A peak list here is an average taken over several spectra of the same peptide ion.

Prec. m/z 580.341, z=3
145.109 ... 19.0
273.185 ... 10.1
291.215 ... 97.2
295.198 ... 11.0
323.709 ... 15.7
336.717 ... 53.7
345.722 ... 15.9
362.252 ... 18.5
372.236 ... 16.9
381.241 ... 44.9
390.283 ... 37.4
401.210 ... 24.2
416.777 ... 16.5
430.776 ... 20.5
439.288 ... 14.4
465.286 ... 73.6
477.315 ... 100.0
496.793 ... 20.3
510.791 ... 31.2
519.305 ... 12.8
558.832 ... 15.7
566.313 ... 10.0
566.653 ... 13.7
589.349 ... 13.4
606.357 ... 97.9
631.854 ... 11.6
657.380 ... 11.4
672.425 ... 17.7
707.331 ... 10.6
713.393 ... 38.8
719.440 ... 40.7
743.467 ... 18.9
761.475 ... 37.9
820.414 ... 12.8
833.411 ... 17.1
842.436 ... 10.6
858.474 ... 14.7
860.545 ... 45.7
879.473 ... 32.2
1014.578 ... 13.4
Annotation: y_1 = 291.215; y_2 = 390.283; y_3 = 477.315; y_4 = 606.357; y_5 = 719.440; y_6 = 879.473; b_3^2 = 295.198; b_4^2 = 345.722; b_5 = 761.475; b_5^2 = 381.241; b_6 = 860.545; b_6^2 = 430.776; b_7^2 = 510.791; b_9^2 = 631.854; b_4-18 = 672.425; b_4-18^2 = 336.717; b_5-18 = 743.467; b_5-18^2 = 372.236; whole tag = 145.109
Peptide: (itraq4)-K(itraq4)TATAVC(cam)LESVK(itraq4)
Conf.: near certain
Mods: an iTRAQ 4-plex tag on the N-terminus, an iTRAQ 4-plex tag on K1, carbamidomethylation on C7 and an iTRAQ 4-plex tag on K12
Formula: C67[13C]9H135N18[15N]3O22S
Calculated monoisotopic mass: 1738.0024 Da
Bond coverage: 9 of 11
Order taken from the database: K1-A3

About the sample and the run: This one is from Plasmodium falciparum. Peptides were fragmented with HCD.